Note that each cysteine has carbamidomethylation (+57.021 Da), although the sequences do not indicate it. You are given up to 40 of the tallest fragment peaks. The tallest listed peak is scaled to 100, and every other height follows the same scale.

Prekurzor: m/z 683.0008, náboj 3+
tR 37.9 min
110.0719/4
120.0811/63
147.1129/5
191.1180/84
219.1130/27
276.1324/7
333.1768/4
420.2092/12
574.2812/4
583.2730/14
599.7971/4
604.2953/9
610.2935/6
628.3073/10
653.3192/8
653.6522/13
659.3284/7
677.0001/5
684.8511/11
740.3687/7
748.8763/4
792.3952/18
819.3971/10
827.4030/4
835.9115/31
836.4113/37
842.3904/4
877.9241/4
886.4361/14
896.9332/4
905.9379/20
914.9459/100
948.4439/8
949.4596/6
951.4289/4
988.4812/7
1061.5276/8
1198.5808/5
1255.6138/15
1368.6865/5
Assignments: 110.0719 immonium H | 120.0811 immonium F | 147.1129 y1 | 191.1180 a2 | 219.1130 b2 | 276.1324 b3 | 333.1768 y3 | 420.2092 y4 | 583.2730 y5 | 599.7971 y10^2+ | 628.3073 y11^2+ | 677.0001 prec-H2O^3+ | 684.8511 y12^2+ | 740.3687 y13-NH3^2+ | 748.8763 y13^2+ | 792.3952 b8 | 819.3971 y7 | 827.4030 y15-NH3^2+ | 835.9115 y15^2+ | 836.4113 y15^2+ isotope | 905.9379 y17-H2O^2+ | 914.9459 y17^2+ | 948.4439 y8 | 988.4812 y18^2+ | 1061.5276 y9 | 1198.5808 y10 | 1255.6138 y11 | 1368.6865 y12
Possible sequences:
* AFGTSSQLGHLEHVYSGEK (firm)
Error: -0.0 ppm; Cleavages seen: 15 of 18; From protein: Zinc finger protein 19 (ZNF19, P17023); Protein positions: 421-439; Neutral mass: 2045.981 Da; Residues whose order the peaks leave open: H13-V14, G17-E18

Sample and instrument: Sample from Homo sapiens. The protease here was trypsin. Frag. method: HCD.